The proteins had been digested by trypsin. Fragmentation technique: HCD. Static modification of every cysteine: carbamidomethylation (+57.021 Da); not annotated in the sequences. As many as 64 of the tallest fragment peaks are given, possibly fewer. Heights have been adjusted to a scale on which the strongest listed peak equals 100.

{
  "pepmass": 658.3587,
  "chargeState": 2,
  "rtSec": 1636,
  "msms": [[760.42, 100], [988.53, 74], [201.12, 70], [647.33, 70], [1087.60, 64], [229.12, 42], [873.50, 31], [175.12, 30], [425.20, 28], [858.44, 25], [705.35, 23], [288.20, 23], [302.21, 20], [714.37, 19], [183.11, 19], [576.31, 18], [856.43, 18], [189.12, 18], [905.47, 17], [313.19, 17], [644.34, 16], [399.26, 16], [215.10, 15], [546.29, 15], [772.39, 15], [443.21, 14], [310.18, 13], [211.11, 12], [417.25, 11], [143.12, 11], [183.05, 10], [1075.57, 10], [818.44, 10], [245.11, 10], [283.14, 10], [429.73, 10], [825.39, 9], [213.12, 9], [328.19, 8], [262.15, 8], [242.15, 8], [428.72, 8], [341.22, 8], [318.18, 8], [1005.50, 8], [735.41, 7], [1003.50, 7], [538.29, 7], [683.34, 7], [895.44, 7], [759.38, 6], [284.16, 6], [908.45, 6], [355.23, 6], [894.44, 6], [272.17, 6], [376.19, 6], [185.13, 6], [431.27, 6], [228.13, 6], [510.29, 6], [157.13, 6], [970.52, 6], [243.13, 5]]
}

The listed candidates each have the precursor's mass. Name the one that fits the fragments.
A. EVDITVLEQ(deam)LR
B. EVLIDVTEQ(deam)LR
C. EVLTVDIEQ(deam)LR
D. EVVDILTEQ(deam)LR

EVVDILTEQ(deam)LR (D). Ion matches (b and y): 6 for A, 7 for B, 6 for C and 12 for D.

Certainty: 0.99
Assigned peaks: 760.42: y6, 988.53: y8, 201.12: a2, 647.33: y5, 1087.60: y9, 229.12: b2, 873.50: y7, 175.12: y1, 425.20: b4-H2O, 288.20: y2, 215.10: int VD, 546.29: y4, 443.21: b4, 310.18: b3-H2O, 211.11: b2-H2O, 417.25: y3, 328.19: b3, 538.29: b5-H2O, 970.52: y8-H2O, 243.13: int Q(deam)L